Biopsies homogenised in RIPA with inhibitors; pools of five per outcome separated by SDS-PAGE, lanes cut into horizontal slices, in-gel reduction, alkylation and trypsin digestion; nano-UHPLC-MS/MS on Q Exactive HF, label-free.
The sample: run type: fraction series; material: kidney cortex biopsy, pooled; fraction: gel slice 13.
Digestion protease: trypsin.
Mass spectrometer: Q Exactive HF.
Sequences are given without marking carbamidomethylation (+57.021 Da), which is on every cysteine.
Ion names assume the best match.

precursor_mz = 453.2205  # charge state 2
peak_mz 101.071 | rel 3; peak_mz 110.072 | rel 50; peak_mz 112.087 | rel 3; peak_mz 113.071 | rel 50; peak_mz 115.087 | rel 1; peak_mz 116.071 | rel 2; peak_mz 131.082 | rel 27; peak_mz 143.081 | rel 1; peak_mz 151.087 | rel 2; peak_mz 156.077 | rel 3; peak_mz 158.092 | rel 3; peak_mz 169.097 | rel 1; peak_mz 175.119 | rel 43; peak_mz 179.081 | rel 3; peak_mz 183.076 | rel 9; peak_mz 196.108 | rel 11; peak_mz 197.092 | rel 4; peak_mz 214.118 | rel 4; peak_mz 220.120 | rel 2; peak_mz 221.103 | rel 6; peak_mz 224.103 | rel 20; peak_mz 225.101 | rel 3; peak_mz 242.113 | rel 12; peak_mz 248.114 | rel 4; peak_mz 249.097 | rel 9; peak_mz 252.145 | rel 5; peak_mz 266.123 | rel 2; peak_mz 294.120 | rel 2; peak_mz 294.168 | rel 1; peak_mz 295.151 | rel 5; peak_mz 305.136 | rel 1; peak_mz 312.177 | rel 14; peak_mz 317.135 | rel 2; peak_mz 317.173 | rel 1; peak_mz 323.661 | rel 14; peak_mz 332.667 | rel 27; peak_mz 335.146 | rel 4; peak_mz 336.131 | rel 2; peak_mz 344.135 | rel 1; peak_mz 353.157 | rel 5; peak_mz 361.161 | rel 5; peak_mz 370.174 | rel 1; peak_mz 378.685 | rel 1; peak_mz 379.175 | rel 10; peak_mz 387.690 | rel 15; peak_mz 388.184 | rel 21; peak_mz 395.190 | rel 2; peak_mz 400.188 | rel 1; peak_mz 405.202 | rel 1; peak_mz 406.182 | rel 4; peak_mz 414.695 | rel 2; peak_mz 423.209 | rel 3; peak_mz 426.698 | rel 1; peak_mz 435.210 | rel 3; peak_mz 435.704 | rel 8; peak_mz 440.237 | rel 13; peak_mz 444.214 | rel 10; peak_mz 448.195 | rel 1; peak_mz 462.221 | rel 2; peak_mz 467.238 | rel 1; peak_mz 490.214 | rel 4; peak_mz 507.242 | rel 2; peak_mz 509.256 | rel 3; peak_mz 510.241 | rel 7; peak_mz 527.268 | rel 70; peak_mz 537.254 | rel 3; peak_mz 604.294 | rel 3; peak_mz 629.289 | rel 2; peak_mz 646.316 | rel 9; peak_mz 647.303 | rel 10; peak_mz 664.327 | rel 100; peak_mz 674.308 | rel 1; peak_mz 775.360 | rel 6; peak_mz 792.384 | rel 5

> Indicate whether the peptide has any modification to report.
Yes: acetylation on the N-terminus.

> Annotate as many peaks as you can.
175.119 = y1 +R; 312.177 = y2 +H; 440.237 = y3 +Q; 527.268 = y4 +S; 664.327 = y5 +H; 332.667 = y5++; 792.384 = y6 +Q; 242.113 = b2 +(ac)-AQ; 379.175 = b3 +H; 158.092 = y1-NH3; 294.168 = y2-H2O; 295.151 = y2-NH3; 423.209 = y3-NH3; 509.256 = y4-H2O; 510.241 = y4-NH3; 646.316 = y5-H2O; 647.303 = y5-NH3; 323.661 = y5-H2O++; 775.360 = y6-NH3; 387.690 = y6-H2O++; 388.184 = y6-NH3++; 224.103 = b2-H2O; 361.161 = b3-H2O; 448.195 = b4-H2O; 214.118 = a2; 444.214 = p-H2O++; 266.123 = QH internal; 335.146 = QHS-H2O internal; 353.157 = QHS internal; 490.214 = HSQH internal; 101.071 = imm(Q); 110.072 = imm(H); 112.087 = imm(R-NH3)

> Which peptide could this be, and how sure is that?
{"(ac)-AQHSQHR": "90%"}

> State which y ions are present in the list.
y1, y2, y3, y4, y5 and y6.

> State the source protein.
Glutamate dehydrogenase 2, mitochondrial (GLUD2, P49448), residues 137 to 143 (shared; other genes: 1).